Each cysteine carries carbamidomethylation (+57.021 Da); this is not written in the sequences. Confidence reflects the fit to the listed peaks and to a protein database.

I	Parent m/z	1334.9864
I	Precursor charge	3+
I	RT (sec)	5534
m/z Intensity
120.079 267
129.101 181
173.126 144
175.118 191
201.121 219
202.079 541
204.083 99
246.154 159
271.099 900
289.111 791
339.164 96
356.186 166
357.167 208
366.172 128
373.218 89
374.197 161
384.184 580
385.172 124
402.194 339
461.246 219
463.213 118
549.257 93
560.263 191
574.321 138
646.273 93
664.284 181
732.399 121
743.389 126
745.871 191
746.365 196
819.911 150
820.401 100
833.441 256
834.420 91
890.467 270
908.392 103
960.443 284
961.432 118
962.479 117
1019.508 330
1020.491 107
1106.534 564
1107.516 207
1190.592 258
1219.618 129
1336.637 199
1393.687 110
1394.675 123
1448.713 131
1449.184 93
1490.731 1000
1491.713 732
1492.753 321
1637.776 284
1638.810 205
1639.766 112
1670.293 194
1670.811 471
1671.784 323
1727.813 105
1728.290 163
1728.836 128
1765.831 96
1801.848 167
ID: SNSIFDPFSLDVWDPFKELQFPSSLSGETSAITNAR, 98%
Modified residues: none
Molecular formula: C181H268N44O59
Precursor mass error: +1.3 ppm
Explained intensity: 66%
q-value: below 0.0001
Source protein: 17.8 kDa class I heat shock protein (HSP17.8, Q9LNW0)
Stretches of unproven order: S1-N2, P7-F8, S9-D14, P15-L19, S30-A31, T33-N34
Fragment matches: immonium F at 120.079 | SI-CO internal at 173.126 | y1 at 175.118 | SI internal at 201.121 | b2 at 202.079 | y2 at 246.154 | b3-H2O at 271.099 | b3 at 289.111 | PFK internal at 373.218 | a4 at 374.197 | b4-H2O at 384.184 | b4-NH3 at 385.172 | b4 at 402.194 | y4 at 461.246 | SIFD internal at 463.213 | b5 at 549.257 | PFSLD internal at 560.263 | y5 at 574.321 | b6-H2O at 646.273 | b6 at 664.284 | y7 at 732.399 | y15++ at 745.871 | y8 at 833.441 | b8 at 908.392 | y9 at 962.479 | y10 at 1019.508 | y11 at 1106.534 | y22++ at 1190.592 | y12 at 1219.618 | y14 at 1393.687 | b25++ at 1449.184 | y15 at 1490.731 | y16 at 1637.776 | y30++ at 1670.293 | b30-H2O++ at 1670.811 | y31++ at 1727.813 | y17 at 1765.831

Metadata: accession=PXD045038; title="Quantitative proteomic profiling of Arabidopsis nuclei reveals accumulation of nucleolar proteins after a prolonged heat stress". The sample analysed here came from Arabidopsis thaliana. Experimental condition: strain: Col-0; material: seedling nuclei; time: 15-day-old seedlings; medium: MS medium with 1% sucrose; extract: nuclear protein extract. The protease used was trypsin. The experiment used Q Exactive Plus as its mass spectrometer.